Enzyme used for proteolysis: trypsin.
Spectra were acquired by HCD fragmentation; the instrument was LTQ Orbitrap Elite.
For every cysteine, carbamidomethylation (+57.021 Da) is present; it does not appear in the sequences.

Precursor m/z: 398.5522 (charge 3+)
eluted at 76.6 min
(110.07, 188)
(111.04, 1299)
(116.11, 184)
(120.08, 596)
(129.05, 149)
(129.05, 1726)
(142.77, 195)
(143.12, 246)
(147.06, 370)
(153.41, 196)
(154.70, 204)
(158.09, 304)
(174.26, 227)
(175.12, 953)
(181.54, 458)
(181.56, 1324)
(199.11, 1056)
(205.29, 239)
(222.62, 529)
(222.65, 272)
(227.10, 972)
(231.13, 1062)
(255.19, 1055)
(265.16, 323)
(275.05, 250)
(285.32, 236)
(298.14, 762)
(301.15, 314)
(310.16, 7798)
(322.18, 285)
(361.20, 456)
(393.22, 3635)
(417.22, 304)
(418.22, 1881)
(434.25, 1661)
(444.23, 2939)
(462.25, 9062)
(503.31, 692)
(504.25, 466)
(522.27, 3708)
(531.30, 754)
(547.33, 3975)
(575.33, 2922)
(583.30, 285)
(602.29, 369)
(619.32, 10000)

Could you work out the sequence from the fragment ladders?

Converting the precursor at m/z 398.5522 (3+) to neutral mass gives 1192.635 Da.

The y ladder begins at 19.018 (water plus a proton) and is read from the C-terminus:
y1 175.12: +156.10 = R
y2 322.18: +147.06 = F
y3 393.22: +71.04 = A
y4 522.27: +129.05 = E
y5 619.32: +97.05 = P
From the final y ion to the whole peptide (MH+): 574.32 = residues not identified by this step

b ions, from the N-terminus, starting at a proton (1.007):
b 361.20: +360.19 = residues not identified by this step
b 462.25: +101.05 = T
b 575.33: +113.08 = L/I

That gives {360.19}TLPEAFR; these steps do not settle the rest. Leu and Ile weigh the same, so both are written L.

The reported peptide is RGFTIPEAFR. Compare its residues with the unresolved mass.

Gap 360.19 -> RGF (360.191)
Its calculated mass is 1192.635 Da, and the precursor gives 1192.635.

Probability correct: 99%
Peak identities: y1 (175.12) | y2 (322.18) | y3 (393.22) | y4 (522.27) | y5 (619.32) | y5²⁺ (310.16) | b3 (361.20) | b4 (462.25) | b5 (575.33) | y1-NH3 (158.09) | y4-H2O (504.25) | y5-NH3 (602.29) | b4-H2O (444.23) | b4-H2O²⁺ (222.62) | a4 (434.25) | a5 (547.33) | internal-PE-CO (199.11) | internal-PE (227.10) | internal-PEA (298.14) | F immonium (120.08)